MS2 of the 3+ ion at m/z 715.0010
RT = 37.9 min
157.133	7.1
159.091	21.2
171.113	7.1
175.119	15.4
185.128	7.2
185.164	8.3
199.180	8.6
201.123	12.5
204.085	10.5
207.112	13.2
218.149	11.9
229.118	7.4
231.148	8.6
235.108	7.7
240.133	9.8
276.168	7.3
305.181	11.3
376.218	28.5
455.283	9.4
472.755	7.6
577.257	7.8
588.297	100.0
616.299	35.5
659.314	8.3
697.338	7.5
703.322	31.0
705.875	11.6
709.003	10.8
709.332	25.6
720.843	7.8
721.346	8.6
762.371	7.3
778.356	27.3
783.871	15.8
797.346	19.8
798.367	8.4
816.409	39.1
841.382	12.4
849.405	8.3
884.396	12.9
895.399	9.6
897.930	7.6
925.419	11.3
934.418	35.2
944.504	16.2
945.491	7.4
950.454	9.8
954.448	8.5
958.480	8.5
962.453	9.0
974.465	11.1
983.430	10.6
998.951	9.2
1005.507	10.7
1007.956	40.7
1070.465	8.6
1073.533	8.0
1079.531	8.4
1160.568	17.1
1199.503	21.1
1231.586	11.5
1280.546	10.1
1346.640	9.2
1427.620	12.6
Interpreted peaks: y2 +AK 218.15, y3 +S 305.18, y4 +A 376.22, y6 +PD 588.30, y7 +D 703.32, y8 +L 816.41, y9 +K 944.50, y9^2 472.76, y10 +E 1073.53, y11 +S 1160.57, y12 +W 1346.64, y14^2 +GY 783.87, y15^2 +D 841.38, y17^2 +GE 934.42, y18^2 +F 1007.96, b2 +KF 276.17, b5 +GED 577.26, b7 +GY 797.35, b8 +W 983.43, b9 +S 1070.47, b10 +E 1199.50, b12^2 +KL 720.84, b13^2 +D 778.36, b15^2 +PD 884.40, b18^2 +ASA 998.95, y2-NH3 201.12, y17-H2O^2 925.42, parent-H2O^3 709.00, parent-NH3^3 709.33, int LD 229.12, imm W 159.09, b12^2 13C 721.35
Peptide matches: {"KFGEDGYWSEKLDPDASAK": "99%"}
Modified residues: none
Theoretical neutral mass: 2141.9906 Da
Mass error: -4.4 ppm
Share of listed intensity explained: 65%
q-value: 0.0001
Precursor neutral mass: 2141.981 Da
Order taken from the database: G3-E4, G6-Y7, P14-D15

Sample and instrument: Proteins were proteolysed with trypsin.